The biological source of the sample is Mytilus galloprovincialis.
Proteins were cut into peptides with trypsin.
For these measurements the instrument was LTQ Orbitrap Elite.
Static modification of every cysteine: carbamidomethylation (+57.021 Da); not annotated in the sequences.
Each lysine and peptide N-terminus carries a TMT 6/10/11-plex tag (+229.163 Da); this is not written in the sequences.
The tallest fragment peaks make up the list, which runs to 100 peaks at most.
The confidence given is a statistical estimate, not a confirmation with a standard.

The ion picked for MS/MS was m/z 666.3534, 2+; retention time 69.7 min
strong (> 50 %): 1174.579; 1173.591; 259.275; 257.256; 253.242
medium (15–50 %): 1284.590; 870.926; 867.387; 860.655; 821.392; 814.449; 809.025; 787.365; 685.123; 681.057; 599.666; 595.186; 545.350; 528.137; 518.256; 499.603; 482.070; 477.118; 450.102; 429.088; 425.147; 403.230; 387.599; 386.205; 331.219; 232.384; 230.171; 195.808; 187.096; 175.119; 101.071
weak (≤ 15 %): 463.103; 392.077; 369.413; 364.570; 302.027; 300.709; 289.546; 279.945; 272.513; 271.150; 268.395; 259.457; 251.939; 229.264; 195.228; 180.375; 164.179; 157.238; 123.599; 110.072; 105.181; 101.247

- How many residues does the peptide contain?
  Number of residues: 10.

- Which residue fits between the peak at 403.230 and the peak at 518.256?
  The peaks are 115.026 apart, matching aspartate (D) with residue mass 115.027.

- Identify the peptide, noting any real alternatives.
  {"TITPGDDVER": "very high"}

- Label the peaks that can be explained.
  175.119	y1
230.171	cleaved tag
331.219	b1
386.205	y3-NH3
403.230	y3
518.256	y4
545.350	b3
787.365	y7
814.449	b6